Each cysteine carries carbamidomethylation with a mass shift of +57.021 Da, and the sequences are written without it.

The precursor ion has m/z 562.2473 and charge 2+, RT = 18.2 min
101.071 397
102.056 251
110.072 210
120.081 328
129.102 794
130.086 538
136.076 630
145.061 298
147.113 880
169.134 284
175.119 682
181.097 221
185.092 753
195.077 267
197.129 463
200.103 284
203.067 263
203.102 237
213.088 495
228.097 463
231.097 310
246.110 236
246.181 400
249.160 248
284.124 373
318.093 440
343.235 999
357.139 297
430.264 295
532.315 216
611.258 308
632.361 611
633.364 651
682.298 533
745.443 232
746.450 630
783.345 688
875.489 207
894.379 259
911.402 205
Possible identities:
* DPQTAECFR, 0.99
Modifications: only the fixed ones; Elemental formula: C46H70N14O17S; Theoretical neutral mass: 1122.4764 Da; Bonds covered: 5 of 8; Source protein: glycine--tRNA ligase (PTTT1_LOCUS54083, A0A8J9SY75); Location: 47-55; Protein's organism: Phaeodactylum tricornutum; Neutral mass: 1122.480 Da; Residues whose order the peaks leave open: D1-P2, E6-F8
Annotation:
101.071 397 immonium Q
102.056 251 immonium E
110.072 210 ?
120.081 328 immonium F
129.102 794 ?
130.086 538 ?
136.076 630 ?
145.061 298 ?
147.113 880 ?
169.134 284 ?
175.119 682 y1
181.097 221 ?
185.092 753 a2
195.077 267 b2-H2O
197.129 463 ?
200.103 284 ?
203.067 263 ?
203.102 237 ?
213.088 495 b2
228.097 463 ?
231.097 310 ?
246.110 236 ?
246.181 400 ?
249.160 248 ?
284.124 373 ?
318.093 440 ?
343.235 999 ?
357.139 297 ?
430.264 295 ?
532.315 216 ?
611.258 308 y4
632.361 611 ?
633.364 651 ?
682.298 533 y5
745.443 232 ?
746.450 630 ?
783.345 688 y6
875.489 207 ?
894.379 259 y7-NH3
911.402 205 y7

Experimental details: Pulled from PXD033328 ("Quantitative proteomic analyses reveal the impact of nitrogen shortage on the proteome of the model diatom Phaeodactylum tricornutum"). Species sampled: Phaeodactylum tricornutum. Recorded for this sample: strain: Pt1 CCMP2561; material: cells; time: 7 days. Proteins were proteolysed with trypsin. Instrument: Q Exactive HF (fragmentation by HCD).